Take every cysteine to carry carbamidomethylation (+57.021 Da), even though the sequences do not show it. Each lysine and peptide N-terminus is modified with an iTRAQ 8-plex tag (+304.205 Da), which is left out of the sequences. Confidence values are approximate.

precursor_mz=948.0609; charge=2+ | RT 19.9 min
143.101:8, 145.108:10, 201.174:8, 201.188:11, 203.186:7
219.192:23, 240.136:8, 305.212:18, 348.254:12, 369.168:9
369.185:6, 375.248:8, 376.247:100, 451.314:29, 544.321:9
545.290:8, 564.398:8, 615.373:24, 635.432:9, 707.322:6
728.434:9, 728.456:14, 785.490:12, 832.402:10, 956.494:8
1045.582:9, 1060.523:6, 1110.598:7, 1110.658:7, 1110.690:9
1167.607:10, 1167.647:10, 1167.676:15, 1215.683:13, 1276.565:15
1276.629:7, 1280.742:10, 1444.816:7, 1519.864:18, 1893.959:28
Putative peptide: APAALGPYSQAIK
Probability: 0.99
Lower-ranked matches: none
Mods: only the fixed ones | Monoisotopic mass: 1894.1138 Da | Precursor error: -3.4 ppm | Matched intensity: 53% | Cleavages seen: 8 of 12 | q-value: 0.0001 | Measured neutral mass: 1894.107 Da | Residues whose order the peaks leave open: P2-A4, P7-Y8, S9-Q10
Annotation: tag ion = 305.212 | a1+ = 348.254 | b1+ = 376.247 | y1+ = 451.314 | y2+ = 564.398 | b4+ = 615.373 | y3+ = 635.432 | b5+ = 728.456 | b6+ = 785.490 | b8+ = 1045.582 | y7+ = 1110.658 | y8+ = 1167.676 | y9+ = 1280.742 | b12+ = 1444.816 | y12+ = 1519.864

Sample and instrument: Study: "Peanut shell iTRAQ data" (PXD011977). Origin (species): Arachis hypogaea. Sample details: run type: fraction series; material: shell; extract: high-pH reversed-phase peptide fraction; itraq channels: mixed treatment conditions. Protein digestion was performed with trypsin. For these measurements the instrument was TripleTOF 5600.